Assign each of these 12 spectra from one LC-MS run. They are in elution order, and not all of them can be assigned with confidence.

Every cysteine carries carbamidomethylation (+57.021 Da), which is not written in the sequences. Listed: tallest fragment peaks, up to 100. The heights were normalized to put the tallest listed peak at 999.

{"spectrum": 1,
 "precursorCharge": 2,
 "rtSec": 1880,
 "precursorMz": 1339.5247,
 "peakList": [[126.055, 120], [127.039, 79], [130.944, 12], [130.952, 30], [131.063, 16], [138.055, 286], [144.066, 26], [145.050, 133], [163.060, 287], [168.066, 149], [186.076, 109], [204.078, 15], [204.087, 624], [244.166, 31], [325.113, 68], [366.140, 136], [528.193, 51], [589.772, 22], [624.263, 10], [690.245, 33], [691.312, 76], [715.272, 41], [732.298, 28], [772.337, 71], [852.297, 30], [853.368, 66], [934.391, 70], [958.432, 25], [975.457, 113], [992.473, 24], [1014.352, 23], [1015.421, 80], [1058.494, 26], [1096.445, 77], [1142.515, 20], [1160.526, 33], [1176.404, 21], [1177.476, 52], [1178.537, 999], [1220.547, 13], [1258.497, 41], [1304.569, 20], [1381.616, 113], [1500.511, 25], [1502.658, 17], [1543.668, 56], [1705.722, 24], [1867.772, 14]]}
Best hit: no peptide assigned

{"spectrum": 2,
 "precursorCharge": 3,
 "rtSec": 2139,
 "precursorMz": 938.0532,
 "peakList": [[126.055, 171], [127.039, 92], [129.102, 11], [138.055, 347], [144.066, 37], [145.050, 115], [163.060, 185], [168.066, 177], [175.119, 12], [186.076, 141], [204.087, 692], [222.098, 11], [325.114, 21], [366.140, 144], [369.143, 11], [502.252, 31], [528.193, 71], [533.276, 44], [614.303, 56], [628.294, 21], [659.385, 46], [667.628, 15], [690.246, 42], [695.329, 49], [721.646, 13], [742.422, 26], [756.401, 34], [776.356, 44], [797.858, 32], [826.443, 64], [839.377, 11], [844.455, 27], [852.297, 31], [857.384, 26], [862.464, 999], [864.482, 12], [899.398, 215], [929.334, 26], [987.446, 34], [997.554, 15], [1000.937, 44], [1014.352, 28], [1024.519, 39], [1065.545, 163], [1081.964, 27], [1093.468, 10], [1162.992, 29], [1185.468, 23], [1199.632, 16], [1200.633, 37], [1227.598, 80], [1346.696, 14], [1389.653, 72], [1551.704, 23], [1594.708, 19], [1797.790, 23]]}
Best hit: unidentified

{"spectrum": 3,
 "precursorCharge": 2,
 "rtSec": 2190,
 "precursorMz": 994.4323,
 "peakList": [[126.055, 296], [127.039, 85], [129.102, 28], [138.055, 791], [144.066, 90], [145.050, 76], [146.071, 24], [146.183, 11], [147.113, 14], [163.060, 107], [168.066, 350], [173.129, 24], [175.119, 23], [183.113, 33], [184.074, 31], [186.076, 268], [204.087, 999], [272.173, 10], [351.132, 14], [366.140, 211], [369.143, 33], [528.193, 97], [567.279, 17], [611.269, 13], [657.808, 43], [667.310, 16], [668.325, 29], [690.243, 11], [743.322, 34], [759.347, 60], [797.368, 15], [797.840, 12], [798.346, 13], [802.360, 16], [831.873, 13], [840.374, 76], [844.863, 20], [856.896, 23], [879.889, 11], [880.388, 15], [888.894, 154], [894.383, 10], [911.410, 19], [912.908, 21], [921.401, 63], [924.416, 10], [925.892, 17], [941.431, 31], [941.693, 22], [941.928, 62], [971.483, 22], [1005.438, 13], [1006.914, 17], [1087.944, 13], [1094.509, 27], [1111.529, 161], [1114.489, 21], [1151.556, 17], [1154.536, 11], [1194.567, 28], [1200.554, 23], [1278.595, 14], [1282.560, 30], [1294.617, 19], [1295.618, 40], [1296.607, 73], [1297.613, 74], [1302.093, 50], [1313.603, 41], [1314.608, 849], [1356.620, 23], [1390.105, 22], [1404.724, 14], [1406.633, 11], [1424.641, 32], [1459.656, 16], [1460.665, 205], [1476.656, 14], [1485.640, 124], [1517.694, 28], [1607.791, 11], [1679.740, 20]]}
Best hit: SIN(HexNAc2Hex2Fuc1)ETQEYK
Match probability: 90%
Runners-up: none
Chemical formula: C81H130N14O43
Fragment annotation:
- 204.087: oxonium HexNAc
- 1314.608: Y1
- 138.055: oxonium HexNAc fragment
- 168.066: oxonium HexNAc-2H2O
- 186.076: oxonium HexNAc-H2O
- 366.140: oxonium HexHexNAc
- 1460.665: Y1+Fuc
- 1111.529: Y0
- 528.193: oxonium Hex2HexNAc
- 144.066: oxonium HexNAc fragment
- 840.374: Y3^2
- 921.401: Y4^2
- 759.347: Y2^2
- 657.808: Y1^2
- 183.113: b2-H2O
- 668.325: y5
- 1517.694: Y2
- 129.102: y1-H2O
- 173.129: a2
- 1679.740: Y3
- 911.410: y7
- 567.279: y4
- 802.360: b7
- 797.368: y6
- 147.113: y1
- 894.383: y7-NH3

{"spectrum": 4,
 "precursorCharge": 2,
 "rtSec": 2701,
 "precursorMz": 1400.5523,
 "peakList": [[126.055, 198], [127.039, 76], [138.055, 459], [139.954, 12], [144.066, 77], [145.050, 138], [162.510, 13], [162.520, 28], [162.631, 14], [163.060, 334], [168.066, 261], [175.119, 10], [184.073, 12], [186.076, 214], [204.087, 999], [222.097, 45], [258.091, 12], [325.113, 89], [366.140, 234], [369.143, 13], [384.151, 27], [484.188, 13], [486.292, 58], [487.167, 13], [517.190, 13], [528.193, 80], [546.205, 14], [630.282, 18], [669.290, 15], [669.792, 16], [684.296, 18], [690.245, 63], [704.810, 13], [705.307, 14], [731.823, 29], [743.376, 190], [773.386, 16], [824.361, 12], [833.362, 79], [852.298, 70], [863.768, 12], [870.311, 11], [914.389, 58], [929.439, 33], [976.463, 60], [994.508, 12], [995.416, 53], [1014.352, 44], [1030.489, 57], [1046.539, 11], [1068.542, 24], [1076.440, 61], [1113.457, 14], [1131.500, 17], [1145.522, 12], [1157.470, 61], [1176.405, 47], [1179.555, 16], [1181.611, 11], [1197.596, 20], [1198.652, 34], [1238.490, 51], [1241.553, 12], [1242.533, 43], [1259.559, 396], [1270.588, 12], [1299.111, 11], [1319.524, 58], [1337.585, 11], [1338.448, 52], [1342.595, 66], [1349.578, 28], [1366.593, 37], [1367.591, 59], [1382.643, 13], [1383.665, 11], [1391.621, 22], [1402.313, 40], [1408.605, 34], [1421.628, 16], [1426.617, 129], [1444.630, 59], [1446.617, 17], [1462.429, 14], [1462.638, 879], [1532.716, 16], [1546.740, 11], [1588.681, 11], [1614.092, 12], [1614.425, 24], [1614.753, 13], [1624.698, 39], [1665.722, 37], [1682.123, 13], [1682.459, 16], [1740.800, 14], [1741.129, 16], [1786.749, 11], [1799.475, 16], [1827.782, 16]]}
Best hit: N(HexNAc2Hex7)DTGEPCPELK
Match probability: 90%
Runners-up: none
Chemical formula: C109H178N16O66S
Fragment annotation:
- 204.087: oxonium HexNAc
- 1462.638: Y1
- 138.055: oxonium HexNAc fragment
- 1259.559: Y0
- 168.066: oxonium HexNAc-2H2O
- 366.140: oxonium HexHexNAc
- 186.076: oxonium HexNAc-H2O
- 743.376: y6
- 528.193: oxonium Hex2HexNAc
- 833.362: Y2^2
- 144.066: oxonium HexNAc fragment
- 1076.440: Y5^2
- 486.292: y4
- 914.389: Y3^2
- 1030.489: y9
- 995.416: Y4^2
- 1665.722: Y2
- 929.439: y8
- 731.823: Y1^2
- 630.282: Y0^2
- 1827.782: Y3
- 1113.457: b10
- 484.188: internal-EPCP
- 517.190: b5
- 258.091: internal-PC
- 1145.522: y10

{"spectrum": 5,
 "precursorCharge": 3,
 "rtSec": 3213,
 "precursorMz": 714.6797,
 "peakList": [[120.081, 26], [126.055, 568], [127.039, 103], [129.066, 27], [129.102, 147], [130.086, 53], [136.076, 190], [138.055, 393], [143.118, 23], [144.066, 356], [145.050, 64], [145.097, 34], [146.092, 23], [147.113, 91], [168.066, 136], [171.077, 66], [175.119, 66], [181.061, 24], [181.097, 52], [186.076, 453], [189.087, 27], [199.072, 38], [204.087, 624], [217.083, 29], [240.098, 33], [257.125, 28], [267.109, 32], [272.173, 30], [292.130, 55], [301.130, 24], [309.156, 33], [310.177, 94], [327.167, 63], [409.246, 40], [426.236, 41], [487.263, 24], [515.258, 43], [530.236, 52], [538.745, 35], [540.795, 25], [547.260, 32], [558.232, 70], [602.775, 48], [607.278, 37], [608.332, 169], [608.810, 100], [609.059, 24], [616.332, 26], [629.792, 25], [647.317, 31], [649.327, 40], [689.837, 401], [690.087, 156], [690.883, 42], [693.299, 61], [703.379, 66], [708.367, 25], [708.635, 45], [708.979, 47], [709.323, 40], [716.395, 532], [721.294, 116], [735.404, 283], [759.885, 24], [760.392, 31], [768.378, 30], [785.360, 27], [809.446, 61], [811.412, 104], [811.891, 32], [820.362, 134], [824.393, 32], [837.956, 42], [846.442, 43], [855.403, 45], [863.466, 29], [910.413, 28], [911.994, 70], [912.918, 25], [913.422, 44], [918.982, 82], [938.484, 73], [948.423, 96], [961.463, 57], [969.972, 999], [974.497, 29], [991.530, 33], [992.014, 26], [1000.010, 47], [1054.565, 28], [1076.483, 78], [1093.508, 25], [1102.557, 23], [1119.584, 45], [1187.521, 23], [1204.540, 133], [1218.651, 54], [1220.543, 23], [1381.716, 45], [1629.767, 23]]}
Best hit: YQEHYVQQQPT(O-HexNAc1)QVYK
Match probability: 90%
Runners-up: none
Chemical formula: C96H140N24O32
Fragment annotation:
- 969.972: Y0^2
- 204.087: oxonium HexNAc
- 186.076: oxonium HexNAc-H2O
- 138.055: oxonium HexNAc fragment
- 144.066: oxonium HexNAc fragment
- 735.404: y6
- 136.076: Y immonium
- 129.102: y1-H2O
- 168.066: oxonium HexNAc-2H2O
- 820.362: b6
- 1204.540: b9
- 721.294: b5
- 948.423: b7
- 310.177: y2
- 147.113: y1
- 1076.483: b8
- 558.232: b4
- 327.167: internal-QPT
- 693.299: a5
- 292.130: b2
- 1218.651: y10
- 130.086: y1-NH3
- 530.236: b8-NH3^2
- 602.775: b9^2
- 1119.584: y9
- 1381.716: y11
- 846.442: y7-NH3
- 426.236: internal-PTQV
- 409.246: y3
- 538.745: b8^2
- 991.530: y8
- 309.156: internal-QPT-H2O
- 267.109: internal-EH
- 760.392: y12^2 M+1
- 974.497: y8-NH3
- 863.466: y7
- 257.125: internal-QQ
- 301.130: internal-HY
- 487.263: y8-H2O^2
- 759.885: y12^2
- 1102.557: y9-NH3
- 1187.521: b9-NH3
- 1629.767: b13

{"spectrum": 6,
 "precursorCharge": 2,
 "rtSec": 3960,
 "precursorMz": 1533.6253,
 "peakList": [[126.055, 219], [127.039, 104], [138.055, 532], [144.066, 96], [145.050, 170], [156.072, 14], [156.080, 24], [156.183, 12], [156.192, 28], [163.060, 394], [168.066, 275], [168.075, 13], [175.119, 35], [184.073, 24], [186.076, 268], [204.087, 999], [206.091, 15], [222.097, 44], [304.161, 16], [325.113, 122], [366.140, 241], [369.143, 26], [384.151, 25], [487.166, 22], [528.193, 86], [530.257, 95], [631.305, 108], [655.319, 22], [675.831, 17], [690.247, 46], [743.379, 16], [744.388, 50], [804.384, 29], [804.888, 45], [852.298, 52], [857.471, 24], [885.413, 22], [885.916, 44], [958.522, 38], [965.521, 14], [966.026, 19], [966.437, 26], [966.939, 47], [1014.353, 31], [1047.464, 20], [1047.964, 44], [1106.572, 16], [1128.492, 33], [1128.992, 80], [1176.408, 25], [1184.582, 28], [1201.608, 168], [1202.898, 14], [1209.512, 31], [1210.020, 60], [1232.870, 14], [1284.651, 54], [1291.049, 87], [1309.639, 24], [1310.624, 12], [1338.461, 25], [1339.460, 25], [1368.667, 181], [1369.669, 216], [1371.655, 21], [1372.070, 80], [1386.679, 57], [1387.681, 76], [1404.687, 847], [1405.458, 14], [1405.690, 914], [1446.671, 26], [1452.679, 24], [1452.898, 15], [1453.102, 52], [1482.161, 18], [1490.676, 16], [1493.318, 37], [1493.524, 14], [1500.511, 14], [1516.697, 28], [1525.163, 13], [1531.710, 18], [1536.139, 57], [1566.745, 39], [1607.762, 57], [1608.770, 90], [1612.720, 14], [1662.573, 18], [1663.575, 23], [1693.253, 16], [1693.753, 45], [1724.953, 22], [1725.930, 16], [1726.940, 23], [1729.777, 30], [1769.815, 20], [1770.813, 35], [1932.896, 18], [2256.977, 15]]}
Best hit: N(HexNAc2Hex9)ETLLTPEER
Match probability: 90%
Runners-up: none
Chemical formula: C120H200N16O75
Fragment annotation:
- 204.087: oxonium HexNAc
- 1405.690: Y1 M+1
- 1404.687: Y1
- 138.055: oxonium HexNAc fragment
- 168.066: oxonium HexNAc-2H2O
- 186.076: oxonium HexNAc-H2O
- 366.140: oxonium HexHexNAc
- 1201.608: Y0
- 631.305: y5
- 144.066: oxonium HexNAc fragment
- 530.257: y4
- 1608.770: Y2 M+1
- 528.193: oxonium Hex2HexNAc
- 1607.762: Y2
- 744.388: y6
- 966.939: Y4^2 M+1
- 804.888: Y2^2 M+1
- 885.916: Y3^2 M+1
- 1047.964: Y5^2 M+1
- 958.522: y8
- 175.119: y1
- 1770.813: Y3 M+1
- 804.384: Y2^2
- 966.437: Y4^2
- 857.471: y7
- 885.413: Y3^2
- 1769.815: Y3
- 1047.464: Y5^2
- 304.161: y2

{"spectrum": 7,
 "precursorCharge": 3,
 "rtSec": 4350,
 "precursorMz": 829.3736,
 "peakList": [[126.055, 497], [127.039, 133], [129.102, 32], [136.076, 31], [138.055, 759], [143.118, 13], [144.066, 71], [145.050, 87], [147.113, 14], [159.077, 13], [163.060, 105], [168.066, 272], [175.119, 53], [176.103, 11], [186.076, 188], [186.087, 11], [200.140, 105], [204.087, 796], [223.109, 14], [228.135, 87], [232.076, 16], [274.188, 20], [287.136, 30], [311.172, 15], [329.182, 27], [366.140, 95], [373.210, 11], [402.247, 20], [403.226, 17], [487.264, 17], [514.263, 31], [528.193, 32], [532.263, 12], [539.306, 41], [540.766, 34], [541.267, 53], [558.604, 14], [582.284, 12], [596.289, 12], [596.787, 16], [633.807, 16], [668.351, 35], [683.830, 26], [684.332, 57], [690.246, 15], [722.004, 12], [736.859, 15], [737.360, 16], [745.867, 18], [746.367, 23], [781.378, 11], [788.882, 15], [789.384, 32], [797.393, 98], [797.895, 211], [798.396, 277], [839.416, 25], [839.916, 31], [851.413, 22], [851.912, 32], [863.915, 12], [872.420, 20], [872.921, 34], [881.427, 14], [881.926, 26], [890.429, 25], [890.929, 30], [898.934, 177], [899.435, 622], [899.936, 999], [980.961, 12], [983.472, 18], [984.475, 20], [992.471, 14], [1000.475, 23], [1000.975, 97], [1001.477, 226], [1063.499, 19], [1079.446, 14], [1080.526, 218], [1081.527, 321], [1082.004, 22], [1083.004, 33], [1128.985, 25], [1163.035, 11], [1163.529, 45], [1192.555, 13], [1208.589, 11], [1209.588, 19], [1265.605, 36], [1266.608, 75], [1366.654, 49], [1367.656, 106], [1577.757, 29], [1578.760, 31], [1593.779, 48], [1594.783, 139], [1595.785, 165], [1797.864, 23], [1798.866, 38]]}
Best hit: N(HexNAc2Hex3)ITGQPWEEHQVR
Match probability: 90%
Runners-up: none
Chemical formula: C103H160N24O47
Fragment annotation:
- 204.087: oxonium HexNAc
- 138.055: oxonium HexNAc fragment
- 168.066: oxonium HexNAc-2H2O
- 1080.526: y8
- 186.076: oxonium HexNAc-H2O
- 898.934: Y1^2
- 200.140: a2
- 797.393: b7
- 366.140: oxonium HexHexNAc
- 228.135: b2
- 144.066: oxonium HexNAc fragment
- 175.119: y1
- 1366.654: y11
- 1593.779: Y0
- 539.306: y4
- 1265.605: y10
- 668.351: y5
- 540.766: y8^2
- 528.193: oxonium Hex2HexNAc
- 514.263: b5
- 287.136: internal-TGQ
- 329.182: b3
- 683.830: y11^2
- 1000.475: Y2^2
- 402.247: y3
- 274.188: y2
- 984.475: y7 M+1
- 1063.499: y8-NH3
- 983.472: y7
- 311.172: b3-H2O
- 1208.589: y9

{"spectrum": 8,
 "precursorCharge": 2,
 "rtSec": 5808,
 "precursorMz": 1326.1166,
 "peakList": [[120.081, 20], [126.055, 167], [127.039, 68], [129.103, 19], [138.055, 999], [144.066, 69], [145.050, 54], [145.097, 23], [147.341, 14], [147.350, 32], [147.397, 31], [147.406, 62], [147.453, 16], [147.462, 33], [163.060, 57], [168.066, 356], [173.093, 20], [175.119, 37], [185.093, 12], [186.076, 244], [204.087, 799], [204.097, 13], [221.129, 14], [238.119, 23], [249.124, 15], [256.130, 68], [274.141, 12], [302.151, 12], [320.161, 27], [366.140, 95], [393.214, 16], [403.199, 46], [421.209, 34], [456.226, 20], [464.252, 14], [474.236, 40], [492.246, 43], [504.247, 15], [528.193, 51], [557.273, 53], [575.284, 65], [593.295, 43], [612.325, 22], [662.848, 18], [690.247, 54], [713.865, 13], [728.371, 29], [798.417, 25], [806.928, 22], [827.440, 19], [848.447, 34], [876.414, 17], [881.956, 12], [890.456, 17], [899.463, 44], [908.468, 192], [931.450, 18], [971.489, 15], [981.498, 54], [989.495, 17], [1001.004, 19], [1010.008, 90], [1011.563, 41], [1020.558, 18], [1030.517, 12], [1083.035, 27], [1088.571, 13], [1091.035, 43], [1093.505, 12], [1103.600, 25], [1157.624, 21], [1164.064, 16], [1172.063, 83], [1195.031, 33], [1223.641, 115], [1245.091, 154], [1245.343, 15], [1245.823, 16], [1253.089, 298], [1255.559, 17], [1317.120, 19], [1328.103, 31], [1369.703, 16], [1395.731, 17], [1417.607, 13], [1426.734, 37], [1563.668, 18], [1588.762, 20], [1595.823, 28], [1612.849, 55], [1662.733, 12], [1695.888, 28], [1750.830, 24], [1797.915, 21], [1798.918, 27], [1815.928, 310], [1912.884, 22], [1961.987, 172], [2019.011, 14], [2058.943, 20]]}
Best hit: ATTFATPDAIVHVN(HexNAc2Hex3Fuc1)R
Match probability: 90%
Runners-up: none
Chemical formula: C111H179N23O51
Fragment annotation:
- 138.055: oxonium HexNAc fragment
- 204.087: oxonium HexNAc
- 168.066: oxonium HexNAc-2H2O
- 1815.928: Y1
- 1253.089: Y5^2
- 186.076: oxonium HexNAc-H2O
- 908.468: Y1^2
- 1961.987: Y1+Fuc
- 366.140: oxonium HexHexNAc
- 1010.008: Y2^2
- 1172.063: Y4^2
- 144.066: oxonium HexNAc fragment
- 256.130: b3-H2O
- 575.284: b6-H2O
- 1612.849: Y0
- 981.498: Y1+Fuc^2
- 528.193: oxonium Hex2HexNAc
- 403.199: b4-H2O
- 1091.035: Y3^2
- 593.295: b6
- 492.246: b5
- 474.236: b5-H2O
- 175.119: y1
- 421.209: b4
- 1083.035: Y2+Fuc^2
- 320.161: internal-TFA
- 1103.600: y10-H2O
- 145.097: a2
- 806.928: Y0^2
- 120.081: F immonium
- 173.093: b2
- 662.848: b13^2
- 1020.558: y9
- 989.495: b10
- 876.414: b9
- 393.214: a4
- 971.489: b10-H2O
- 249.124: internal-TF
- 221.129: internal-TF-CO
- 464.252: a5
- 2019.011: Y2
- 1088.571: b11
- 302.151: internal-TFA-H2O
- 274.141: b3

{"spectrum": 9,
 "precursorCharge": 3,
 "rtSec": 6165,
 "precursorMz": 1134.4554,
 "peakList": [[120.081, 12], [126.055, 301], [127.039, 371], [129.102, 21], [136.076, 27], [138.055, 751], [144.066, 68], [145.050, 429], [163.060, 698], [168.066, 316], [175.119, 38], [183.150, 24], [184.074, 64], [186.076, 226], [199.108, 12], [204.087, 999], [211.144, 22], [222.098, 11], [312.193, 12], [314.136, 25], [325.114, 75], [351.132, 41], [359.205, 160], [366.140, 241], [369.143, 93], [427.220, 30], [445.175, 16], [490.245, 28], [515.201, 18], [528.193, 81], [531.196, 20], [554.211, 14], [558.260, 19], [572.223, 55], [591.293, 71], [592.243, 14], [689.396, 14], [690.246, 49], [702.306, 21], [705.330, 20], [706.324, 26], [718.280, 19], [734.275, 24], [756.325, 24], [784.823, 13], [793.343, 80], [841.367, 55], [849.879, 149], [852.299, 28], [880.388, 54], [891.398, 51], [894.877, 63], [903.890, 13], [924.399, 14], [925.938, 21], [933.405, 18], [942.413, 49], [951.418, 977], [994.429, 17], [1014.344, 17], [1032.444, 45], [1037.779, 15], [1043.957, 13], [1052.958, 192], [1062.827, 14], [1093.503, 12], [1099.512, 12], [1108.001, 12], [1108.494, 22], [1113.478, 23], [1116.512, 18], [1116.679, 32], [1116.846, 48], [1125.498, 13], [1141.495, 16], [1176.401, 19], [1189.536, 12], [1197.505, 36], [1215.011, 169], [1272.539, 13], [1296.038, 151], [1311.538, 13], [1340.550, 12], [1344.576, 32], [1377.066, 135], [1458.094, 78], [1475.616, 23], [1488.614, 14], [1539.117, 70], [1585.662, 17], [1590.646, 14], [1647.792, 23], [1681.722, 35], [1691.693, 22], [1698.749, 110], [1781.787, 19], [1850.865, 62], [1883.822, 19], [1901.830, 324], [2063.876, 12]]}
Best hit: IPTDMFNSSDTMPSR plus an N-glycan near 1703 Da; its composition is open
Match probability: 90%
Runners-up: none
Fragment annotation:
- 204.087: oxonium HexNAc
- 951.418: Y1^2
- 138.055: oxonium HexNAc fragment
- 1901.830: Y1
- 168.066: oxonium HexNAc-2H2O
- 366.140: oxonium HexHexNAc
- 186.076: oxonium HexNAc-H2O
- 1052.958: Y2^2
- 1215.011: Y4^2
- 359.205: y3
- 1296.038: Y5^2
- 849.879: Y0^2
- 1698.749: Y0
- 528.193: oxonium Hex2HexNAc
- 591.293: y5
- 144.066: oxonium HexNAc fragment
- 880.388: y8
- 175.119: y1
- 427.220: b4
- 490.245: y4
- 706.324: y6
- 314.136: internal-PTD
- 183.150: a2
- 756.325: Y3^3
- 211.144: b2
- 702.306: Y2^3
- 705.330: b6
- 558.260: b5
- 994.429: y9
- 1585.662: y14
- 445.175: internal-PTDM
- 1141.495: y10
- 592.243: internal-PTDMF
- 1488.614: y13
- 784.823: y14-NH3^2
- 1272.539: y11
- 1340.550: b12
- 120.081: F immonium
- 312.193: b3
- 199.108: internal-PT

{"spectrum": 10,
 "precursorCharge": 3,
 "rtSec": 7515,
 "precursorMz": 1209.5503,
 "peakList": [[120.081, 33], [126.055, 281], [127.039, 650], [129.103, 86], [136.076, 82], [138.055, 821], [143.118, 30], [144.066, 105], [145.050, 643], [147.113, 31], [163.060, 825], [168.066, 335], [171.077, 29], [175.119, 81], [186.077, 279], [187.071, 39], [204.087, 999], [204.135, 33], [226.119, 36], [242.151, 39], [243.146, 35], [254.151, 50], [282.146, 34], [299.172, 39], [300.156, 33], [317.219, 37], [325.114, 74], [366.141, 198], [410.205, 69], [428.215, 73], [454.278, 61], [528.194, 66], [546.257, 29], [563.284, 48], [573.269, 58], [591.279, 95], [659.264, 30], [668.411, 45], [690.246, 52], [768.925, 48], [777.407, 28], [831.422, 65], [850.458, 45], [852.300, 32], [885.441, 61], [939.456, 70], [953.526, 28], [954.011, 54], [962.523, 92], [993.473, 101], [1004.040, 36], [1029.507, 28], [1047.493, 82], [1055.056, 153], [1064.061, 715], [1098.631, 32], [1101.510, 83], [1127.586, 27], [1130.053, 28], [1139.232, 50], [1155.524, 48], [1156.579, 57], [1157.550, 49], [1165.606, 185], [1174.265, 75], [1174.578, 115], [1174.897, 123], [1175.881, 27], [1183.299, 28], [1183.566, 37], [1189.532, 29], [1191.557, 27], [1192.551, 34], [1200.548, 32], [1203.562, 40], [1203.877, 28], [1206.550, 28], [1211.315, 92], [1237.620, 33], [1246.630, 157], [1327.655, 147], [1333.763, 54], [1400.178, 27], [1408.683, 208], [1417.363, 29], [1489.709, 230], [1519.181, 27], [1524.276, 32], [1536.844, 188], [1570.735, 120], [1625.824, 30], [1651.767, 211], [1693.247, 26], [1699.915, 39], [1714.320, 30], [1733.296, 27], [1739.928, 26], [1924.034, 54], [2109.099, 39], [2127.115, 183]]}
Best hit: EGIQYPNQVNLTLHLGK with an N-glycan of about 1703 Da, composition not settled
Match probability: 90%
Runners-up: none
Fragment annotation:
- 204.087: oxonium HexNAc
- 138.055: oxonium HexNAc fragment
- 1064.061: Y1^2
- 168.066: oxonium HexNAc-2H2O
- 186.077: oxonium HexNAc-H2O
- 1408.683: Y5^2
- 366.141: oxonium HexHexNAc
- 1165.606: Y2^2
- 2127.115: Y1
- 1246.630: Y3^2
- 1327.655: Y4^2
- 144.066: oxonium HexNAc fragment
- 591.279: b5
- 962.523: Y0^2
- 129.103: y1-H2O
- 136.076: Y immonium
- 428.215: b4
- 939.456: Y5^3
- 410.205: b4-H2O
- 528.194: oxonium Hex2HexNAc
- 831.422: Y3^3
- 454.278: y4
- 885.441: Y4^3
- 573.269: b5-H2O
- 1333.763: y12
- 1924.034: Y0
- 563.284: a5
- 668.411: y6
- 187.071: b2
- 299.172: internal-GIQ
- 242.151: internal-IQ
- 317.219: y3
- 282.146: b3-H2O
- 300.156: b3
- 204.135: y2
- 147.113: y1
- 777.407: Y2^3
- 1029.507: b9

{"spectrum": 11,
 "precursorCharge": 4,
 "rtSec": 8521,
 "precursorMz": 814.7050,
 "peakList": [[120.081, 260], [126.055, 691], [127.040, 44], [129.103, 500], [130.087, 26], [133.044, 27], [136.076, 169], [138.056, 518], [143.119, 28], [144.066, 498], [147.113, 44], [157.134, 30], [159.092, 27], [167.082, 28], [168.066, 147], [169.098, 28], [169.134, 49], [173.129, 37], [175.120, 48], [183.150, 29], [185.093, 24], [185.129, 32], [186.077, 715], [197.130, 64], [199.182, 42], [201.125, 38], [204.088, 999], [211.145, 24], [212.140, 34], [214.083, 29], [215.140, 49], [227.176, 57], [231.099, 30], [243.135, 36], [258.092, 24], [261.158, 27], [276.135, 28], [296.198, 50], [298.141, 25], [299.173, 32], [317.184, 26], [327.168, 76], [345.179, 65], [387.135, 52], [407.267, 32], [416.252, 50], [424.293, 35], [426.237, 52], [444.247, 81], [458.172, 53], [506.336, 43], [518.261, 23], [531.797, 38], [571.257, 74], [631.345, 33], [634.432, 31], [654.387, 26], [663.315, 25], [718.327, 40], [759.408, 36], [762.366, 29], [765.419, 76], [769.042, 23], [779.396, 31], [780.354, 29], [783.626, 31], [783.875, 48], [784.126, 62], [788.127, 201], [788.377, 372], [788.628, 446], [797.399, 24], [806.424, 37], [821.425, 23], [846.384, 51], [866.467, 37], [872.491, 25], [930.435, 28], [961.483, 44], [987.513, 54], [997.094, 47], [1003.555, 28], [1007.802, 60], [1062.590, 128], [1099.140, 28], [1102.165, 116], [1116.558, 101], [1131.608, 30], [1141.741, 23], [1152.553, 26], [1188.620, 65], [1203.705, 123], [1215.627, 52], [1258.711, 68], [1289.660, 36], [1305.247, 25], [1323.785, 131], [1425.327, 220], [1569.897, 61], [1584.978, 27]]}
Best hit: no peptide assigned

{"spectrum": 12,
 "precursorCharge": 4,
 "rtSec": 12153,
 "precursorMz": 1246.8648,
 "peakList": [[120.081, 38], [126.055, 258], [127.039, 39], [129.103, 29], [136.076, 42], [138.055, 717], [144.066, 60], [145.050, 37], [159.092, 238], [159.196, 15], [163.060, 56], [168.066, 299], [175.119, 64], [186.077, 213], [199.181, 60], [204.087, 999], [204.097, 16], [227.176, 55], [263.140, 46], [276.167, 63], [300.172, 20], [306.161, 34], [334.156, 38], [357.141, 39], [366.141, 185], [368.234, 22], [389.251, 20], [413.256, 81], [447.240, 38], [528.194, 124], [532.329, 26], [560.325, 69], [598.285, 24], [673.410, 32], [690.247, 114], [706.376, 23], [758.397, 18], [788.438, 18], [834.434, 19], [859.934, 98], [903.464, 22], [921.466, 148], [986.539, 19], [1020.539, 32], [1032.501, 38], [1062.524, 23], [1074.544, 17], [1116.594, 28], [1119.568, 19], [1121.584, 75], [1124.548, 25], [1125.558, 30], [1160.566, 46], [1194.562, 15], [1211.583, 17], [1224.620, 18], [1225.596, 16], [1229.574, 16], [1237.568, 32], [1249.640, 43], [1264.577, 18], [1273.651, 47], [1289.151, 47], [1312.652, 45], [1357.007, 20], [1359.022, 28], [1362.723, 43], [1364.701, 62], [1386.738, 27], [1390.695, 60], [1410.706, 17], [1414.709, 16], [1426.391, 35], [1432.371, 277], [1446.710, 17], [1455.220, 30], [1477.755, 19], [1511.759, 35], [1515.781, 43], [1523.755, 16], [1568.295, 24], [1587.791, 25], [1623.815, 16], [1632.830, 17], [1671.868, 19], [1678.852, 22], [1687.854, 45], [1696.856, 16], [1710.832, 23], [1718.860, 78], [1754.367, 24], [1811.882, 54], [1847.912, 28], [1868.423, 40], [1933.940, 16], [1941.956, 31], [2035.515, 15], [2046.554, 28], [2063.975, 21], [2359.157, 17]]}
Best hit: ILWFLDDEQLLEGVHQPVVTDEPGSDLQTVSQNITR, glycosylated (about 892 Da of glycan, composition uncertain)
Match probability: 90%
Runners-up: none
Fragment annotation:
- 204.087: oxonium HexNAc
- 138.055: oxonium HexNAc fragment
- 168.066: oxonium HexNAc-2H2O
- 159.092: W immonium
- 186.077: oxonium HexNAc-H2O
- 366.141: oxonium HexHexNAc
- 528.194: oxonium Hex2HexNAc
- 413.256: b3
- 560.325: b4
- 175.119: y1
- 276.167: y2
- 1364.701: Y0^3
- 144.066: oxonium HexNAc fragment
- 199.181: a2
- 227.176: b2
- 1289.151: b22^2
- 1273.651: b10
- 1160.566: b9
- 1687.854: b30^2
- 1515.781: b12
- 357.141: internal-PGSD
- 120.081: F immonium
- 334.156: internal-WF
- 1032.501: b8
- 447.240: internal-LWF
- 306.161: internal-WF-CO
- 673.410: b5
- 1941.956: y18-H2O
- 1116.594: b19^2
- 2046.554: Y0^2
- 1386.738: b11
- 532.329: a4
- 1587.791: b28^2
- 598.285: internal-PGSDLQ
- 903.464: b7
- 1678.852: b30-H2O^2
- 389.251: y3
- 300.172: internal-LW
- 1671.868: b14
- 788.438: b6
- 758.397: y14^2
- 1224.620: b21^2
- 1074.544: Y1^4
- 1523.755: b27^2

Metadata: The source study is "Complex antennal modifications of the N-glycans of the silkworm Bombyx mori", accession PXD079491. The sample was prepared from Bombyx mori. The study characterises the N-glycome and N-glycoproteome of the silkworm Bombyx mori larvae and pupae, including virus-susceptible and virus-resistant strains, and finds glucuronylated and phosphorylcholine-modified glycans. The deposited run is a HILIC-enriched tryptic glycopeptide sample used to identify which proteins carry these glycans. The enzyme used for digestion was trypsin. Spectra were acquired by HCD fragmentation; the instrument was Q Exactive HF.